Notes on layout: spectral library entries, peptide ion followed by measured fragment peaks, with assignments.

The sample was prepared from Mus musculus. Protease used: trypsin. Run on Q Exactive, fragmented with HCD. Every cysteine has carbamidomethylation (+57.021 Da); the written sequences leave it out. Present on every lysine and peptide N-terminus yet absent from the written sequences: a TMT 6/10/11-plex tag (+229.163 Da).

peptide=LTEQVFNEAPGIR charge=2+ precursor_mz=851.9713
110.072	4	?
120.081	11	imm. F
155.082	13	?
158.093	5	y1-NH3
175.119	19	y1
176.160	6	?
183.149	4	?
186.153	7	?
188.160	10	?
230.170	100	tag ion
268.166	6	internal PGI
315.260	15	a1
343.255	19	b1
376.276	16	?
400.276	4	?
402.219	38	?
425.251	15	y4-NH3
442.278	16	y4
444.303	8	b2
473.293	4	?
501.288	15	?
513.315	25	y5
544.367	24	?
573.345	13	b3
590.372	4	?
701.404	23	b4
711.424	14	?
800.472	12	b5
824.509	4	?
903.467	6	y8
947.540	4	b6
988.657	6	?
1061.578	5	b7
1190.632	5	b8
1262.657	4	?
1360.690	4	y12
1361.693	7	y12 13C
1545.813	7	?
1546.811	8	?
1548.812	8	?
Confidence: 99%

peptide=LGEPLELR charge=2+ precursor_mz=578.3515
102.056	8	imm. E
110.072	5	?
112.087	7	imm. R-NH3
115.087	6	?
116.071	8	?
120.081	4	?
136.076	4	?
156.113	11	?
157.109	5	y1-H2O
158.092	21	y1-NH3
175.119	65	y1
176.160	4	?
183.149	12	internal PL-CO
188.160	9	?
211.144	8	internal PL
230.170	65	tag ion
243.134	4	internal LE
271.176	12	y2-NH3
288.203	100	y2
313.690	4	?
315.259	15	a1
340.187	13	internal EPL
343.254	20	b1
376.275	6	?
400.276	16	b2
453.271	6	internal PLEL
501.324	19	a3
529.319	63	b3
610.357	5	y5-NH3
626.371	13	b4
627.382	40	y5
711.462	10	a5
739.455	19	b5
813.448	10	y7
840.504	10	a6
868.498	23	b6
926.530	7	?
981.544	6	?
997.573	9	?
998.571	22	?
Confidence: 99%

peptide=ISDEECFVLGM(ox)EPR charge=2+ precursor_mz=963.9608
110.072	15	?
112.087	5	imm. R-NH3
115.087	5	?
120.081	12	imm. F
136.075	4	?
140.082	4	?
158.092	9	y1-NH3
175.119	29	y1
176.159	6	?
188.160	11	?
230.170	100	tag ion
255.145	19	y2-NH3
272.172	64	y2
294.156	4	?
315.259	17	a1
329.239	8	?
343.254	18	b1
376.276	11	?
430.287	9	b2
462.231	11	?
529.319	4	?
541.272	6	y5-CH4SO
545.313	32	b3
674.355	11	b4
786.417	8	?
794.921	21	?
803.397	7	b5
888.943	4	?
889.443	5	?
900.496	6	y8-CH4SO
931.960	31	precursor-CH4SO^2
932.463	49	precursor-CH4SO^2 13C
1082.500	6	a7
1110.489	9	b7
1209.562	7	b8
1318.609	8	y11-CH4SO
1320.623	4	?
1322.646	4	b9
1520.656	5	?
1705.776	6	?
Confidence: 99%

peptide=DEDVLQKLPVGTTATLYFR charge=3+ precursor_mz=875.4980
120.081	7	imm. F
136.076	6	imm. Y
175.119	12	y1
186.153	7	?
230.170	100	tag ion
315.259	12	?
343.255	16	?
345.198	13	b1
376.276	11	?
472.297	15	?
473.329	30	?
589.267	38	b3
601.340	23	?
609.879	10	?
618.884	7	?
629.875	12	?
643.872	33	b7^2
686.418	16	?
688.335	13	b4
693.389	6	?
700.414	17	b8^2
700.916	20	b8^2 13C
714.424	10	?
801.420	7	b5
810.505	7	?
819.008	10	?
819.509	77	?
827.014	18	?
845.455	46	?
861.493	7	?
868.018	11	?
924.591	8	?
929.478	8	b6
946.505	7	?
1029.538	7	y9
1225.660	22	y11
1226.663	23	y11 13C
1295.766	6	?
1482.889	12	?
1596.939	6	?
Confidence: 99%

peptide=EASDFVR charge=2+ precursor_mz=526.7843
110.072	6	?
112.087	9	imm. R-NH3
114.092	10	?
115.087	6	?
116.071	13	?
120.081	32	imm. F
142.098	6	?
157.109	5	y1-H2O
158.093	15	y1-NH3
158.118	39	?
170.118	5	?
171.076	4	?
175.119	80	y1
176.160	4	?
186.076	11	?
186.153	5	?
188.128	18	?
188.160	4	?
190.071	5	?
219.149	12	internal FV-CO
230.170	42	tag ion
247.144	5	internal FV
257.161	8	y2-NH3
331.218	13	a1
359.213	23	b1
375.250	8	?
376.275	9	?
377.194	6	?
386.219	5	?
402.255	6	a2
421.256	51	y3
430.251	13	b2
517.283	7	b3
632.309	100	b4
694.351	11	y6
751.382	8	a5
779.378	24	b5
894.432	5	?
895.430	13	?
897.438	16	?
Confidence: 98%